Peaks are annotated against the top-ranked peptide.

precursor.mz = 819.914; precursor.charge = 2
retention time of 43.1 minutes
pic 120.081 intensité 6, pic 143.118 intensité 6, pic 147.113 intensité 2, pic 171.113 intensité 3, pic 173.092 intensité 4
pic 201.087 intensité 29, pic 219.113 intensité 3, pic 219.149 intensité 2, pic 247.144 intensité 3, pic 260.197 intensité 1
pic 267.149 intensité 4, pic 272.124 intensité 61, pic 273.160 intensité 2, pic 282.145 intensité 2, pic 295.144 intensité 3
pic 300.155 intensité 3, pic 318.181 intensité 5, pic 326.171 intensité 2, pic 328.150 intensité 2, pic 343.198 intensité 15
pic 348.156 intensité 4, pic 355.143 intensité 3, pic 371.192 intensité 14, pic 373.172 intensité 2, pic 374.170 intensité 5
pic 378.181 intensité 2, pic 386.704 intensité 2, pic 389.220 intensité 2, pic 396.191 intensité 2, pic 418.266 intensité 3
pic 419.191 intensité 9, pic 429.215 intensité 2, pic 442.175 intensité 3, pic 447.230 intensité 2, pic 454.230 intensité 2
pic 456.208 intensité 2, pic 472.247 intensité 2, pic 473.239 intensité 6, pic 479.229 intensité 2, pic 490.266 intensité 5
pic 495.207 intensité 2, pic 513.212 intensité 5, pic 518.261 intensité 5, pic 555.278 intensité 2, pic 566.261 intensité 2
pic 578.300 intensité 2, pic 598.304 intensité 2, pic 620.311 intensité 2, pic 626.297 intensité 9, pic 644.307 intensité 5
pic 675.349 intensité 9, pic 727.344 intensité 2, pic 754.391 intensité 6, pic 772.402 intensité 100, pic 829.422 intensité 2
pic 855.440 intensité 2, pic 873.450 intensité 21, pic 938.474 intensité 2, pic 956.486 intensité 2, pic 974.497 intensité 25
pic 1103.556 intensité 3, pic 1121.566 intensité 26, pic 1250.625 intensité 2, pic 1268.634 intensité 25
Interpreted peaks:
| m/z | ion |
|---|---|
| 147.11 | y1+ +K |
| 260.20 | y2+ +L |
| 418.27 | y4+ +SA |
| 578.30 | y5+ +C(+57.02) |
| 675.35 | y6+ +P |
| 772.40 | y7+ +P |
| 386.70 | y7++ |
| 873.45 | y8+ +T |
| 974.50 | y9+ +T |
| 1121.57 | y10+ +F |
| 1268.63 | y11+ +F |
| 201.09 | b2+ +AE |
| 272.12 | b3+ +A |
| 371.19 | b4+ +V |
| 518.26 | b5+ +F |
| 754.39 | y7-H2O+ |
| 855.44 | y8-H2O+ |
| 956.49 | y9-H2O+ |
| 1103.56 | y10-H2O+ |
| 1250.63 | y11-H2O+ |
| 173.09 | a2+ |
| 343.20 | a4+ |
| 490.27 | a5+ |
| 143.12 | AV-CO internal |
| 171.11 | AV internal |
| 219.15 | VF-CO internal |
| 247.14 | VF internal |
| 267.15 | FF-CO internal |
| 282.15 | EAV-H2O internal |
| 295.14 | FF internal |
| 300.16 | EAV internal |
| 318.18 | AVF internal |
| 355.14 | PPC(+57.02) internal |
| 378.18 | FFT-H2O internal |
| 396.19 | FFT internal |
| 442.18 | PPC(+57.02)S internal |
| 513.21 | PPC(+57.02)SA internal |
| 626.30 | PPC(+57.02)SAL internal |
| 120.08 | immonium F |
Likeliest peptide: AEAVFFTTPPC(+57.02)SALK
Reliability: very high
Cleavages seen: 12 of 14

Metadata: The sample: run type: standard. The technique used to fragment the peptides was HCD. Source: synthetic peptides.